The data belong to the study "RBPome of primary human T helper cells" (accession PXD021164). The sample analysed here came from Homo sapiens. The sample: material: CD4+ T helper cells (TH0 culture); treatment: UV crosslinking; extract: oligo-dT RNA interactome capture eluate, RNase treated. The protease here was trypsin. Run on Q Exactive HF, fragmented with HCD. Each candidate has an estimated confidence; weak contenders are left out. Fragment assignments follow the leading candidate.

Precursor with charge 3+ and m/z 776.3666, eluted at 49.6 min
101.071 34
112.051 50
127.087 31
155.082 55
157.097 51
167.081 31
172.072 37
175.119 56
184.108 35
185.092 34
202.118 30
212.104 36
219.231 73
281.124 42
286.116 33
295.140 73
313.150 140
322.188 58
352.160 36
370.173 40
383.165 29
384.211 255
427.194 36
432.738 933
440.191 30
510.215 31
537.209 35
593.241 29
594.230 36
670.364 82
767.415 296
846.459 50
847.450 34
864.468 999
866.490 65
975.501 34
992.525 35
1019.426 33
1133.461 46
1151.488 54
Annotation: 175.12 y1 +R | 670.36 y8 | 767.42 y9 +P | 384.21 y9(2+) | 864.47 y10 +P | 432.74 y10(2+) | 992.53 y11 +Q | 172.07 b2 +[Carbamidomethyl]-GG | 286.12 b4 +GG | 383.17 b5 +P | 440.19 b6 +G | 1151.49 b17 | 975.50 y11-NH3 | 593.24 b9-H2O | 1019.43 b15-H2O | 127.09 internal GP-CO | 155.08 internal GP | 157.10 internal PS-CO | 167.08 internal PS-H2O | 185.09 internal PS | 212.10 internal GGP | 295.14 internal PSQ-H2O | 313.15 internal PSQ | 370.17 internal GPSQ | 427.19 internal PGGGSA | 101.07 immonium Q
Proposed peptides:
1) [Carbamidomethyl]-GGGGPGGGGPGGGSAGGPSQPPGGGGPGIR - doubtful